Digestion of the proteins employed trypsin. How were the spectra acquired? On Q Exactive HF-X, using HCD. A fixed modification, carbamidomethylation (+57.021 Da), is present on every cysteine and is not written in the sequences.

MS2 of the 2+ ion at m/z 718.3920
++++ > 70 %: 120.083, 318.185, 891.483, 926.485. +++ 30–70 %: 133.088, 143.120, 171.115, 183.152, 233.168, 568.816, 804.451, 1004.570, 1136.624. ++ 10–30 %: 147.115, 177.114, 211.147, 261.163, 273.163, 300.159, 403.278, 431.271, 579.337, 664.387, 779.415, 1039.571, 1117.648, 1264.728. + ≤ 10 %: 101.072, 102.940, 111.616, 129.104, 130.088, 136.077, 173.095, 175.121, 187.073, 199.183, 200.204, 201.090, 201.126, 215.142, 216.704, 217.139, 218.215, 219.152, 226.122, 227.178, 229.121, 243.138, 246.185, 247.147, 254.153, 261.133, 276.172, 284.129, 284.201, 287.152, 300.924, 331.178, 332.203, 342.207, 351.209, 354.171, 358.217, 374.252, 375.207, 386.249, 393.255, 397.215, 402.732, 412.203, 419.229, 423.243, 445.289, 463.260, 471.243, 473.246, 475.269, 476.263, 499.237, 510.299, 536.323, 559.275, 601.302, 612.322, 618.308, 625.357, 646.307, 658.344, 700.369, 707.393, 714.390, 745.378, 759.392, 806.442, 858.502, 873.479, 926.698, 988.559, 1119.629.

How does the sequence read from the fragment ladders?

Precursor at m/z 718.3920 and 2+, hence neutral mass 1434.769 Da.

y series, read from the C-terminus, starting from water plus a proton (19.018):
y1 175.121: +156.103 = R
y2 276.172: +101.051 = T
y3 423.243: +147.071 = F
y4 536.323: +113.080 = L/I
y5 664.387: +128.064 = Q
y6 779.415: +115.028 = D
y7 926.485: +147.070 = F
y8 1039.571: +113.086 = L/I
y9 1136.624: +97.053 = P
Beyond the last y ion, up to the whole peptide (MH+): 299.15 = a gap (could be L/I + W, in either order)

The b series goes from the N-terminus, and its starting value is a proton (1.007):
b? 187.073: +186.066 = a gap (could be W, or A + D, or E + G, in either order)
b? 300.159: +113.086 = L/I
b? 397.215: +97.056 = P
b? 510.299: +113.084 = L/I

Together the steps give (186.066 Da)LPLFDQLFTR, with each open stretch written as its mass. L = Leu or Ile.

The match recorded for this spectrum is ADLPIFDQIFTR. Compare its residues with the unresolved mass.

AD accounts for the 186.066 gap (calc. 186.064).
The whole peptide comes to 1434.751 Da, against 1434.769 measured.

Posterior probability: 0.99
Identified fragments:
  101.072 Imm-Q
  120.083 Imm-F
  175.121 y1
  187.073 b2
  276.172 y2
  300.159 b3
  358.217 internal PIF
  397.215 b4
  423.243 y3
  473.246 internal PIFD
  510.299 b5
  536.323 y4
  568.816 y9^2
  601.302 internal PIFDQ
  625.357 y10^2
  664.387 y5
  714.390 internal PIFDQI
  779.415 y6
  926.485 y7
  1039.571 y8
  1136.624 y9
Probably co-isolated: AVFIISPQWFVK (2+, m/z 717.92): y1 147.115, b2 171.115, y2 246.185, b3 318.185, y3 393.255, b4 431.271, y4 579.337, y5 707.393, y6 804.451, y7 891.483, y8 1004.570, y9 1117.648, y10 1264.728